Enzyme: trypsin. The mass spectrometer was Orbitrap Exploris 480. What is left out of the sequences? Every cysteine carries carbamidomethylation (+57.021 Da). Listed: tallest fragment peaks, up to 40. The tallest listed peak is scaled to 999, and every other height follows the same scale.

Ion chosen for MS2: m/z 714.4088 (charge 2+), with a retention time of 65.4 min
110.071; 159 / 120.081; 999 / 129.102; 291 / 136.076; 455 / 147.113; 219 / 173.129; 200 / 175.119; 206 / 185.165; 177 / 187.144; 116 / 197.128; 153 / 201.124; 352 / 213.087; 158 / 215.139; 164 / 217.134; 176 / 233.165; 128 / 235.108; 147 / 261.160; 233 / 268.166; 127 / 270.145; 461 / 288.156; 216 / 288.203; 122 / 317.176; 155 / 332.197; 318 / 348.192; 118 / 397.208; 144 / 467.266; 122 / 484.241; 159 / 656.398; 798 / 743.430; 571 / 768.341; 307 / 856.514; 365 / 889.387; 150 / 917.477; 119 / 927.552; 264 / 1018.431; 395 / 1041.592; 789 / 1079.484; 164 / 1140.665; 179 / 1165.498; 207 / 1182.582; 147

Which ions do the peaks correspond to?
147.113 [y1 +K], 656.398 [y6], 743.430 [y7 +S], 856.514 [y8 +L], 927.552 [y9 +A], 1041.592 [y10 +N], 1140.665 [y11 +V], 288.156 [b3 +SSL], 129.102 [y1-H2O], 270.145 [b3-H2O], 484.241 [b5-NH3], 268.166 [int(PGL)], 397.208 [int(PGLE)]

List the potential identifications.
SSLVNALSPGLELK
Confidence in the match: very strong, 99%

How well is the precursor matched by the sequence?
Expected m/z 714.4088; deviation -0.1 ppm.

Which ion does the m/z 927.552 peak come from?
The signal at m/z 927.552 corresponds to y9, namely the last 9 residues (ALSPGLELK), charge 1+.

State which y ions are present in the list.
y1, y6, y7, y8, y9, y10 and y11.

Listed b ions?
b3.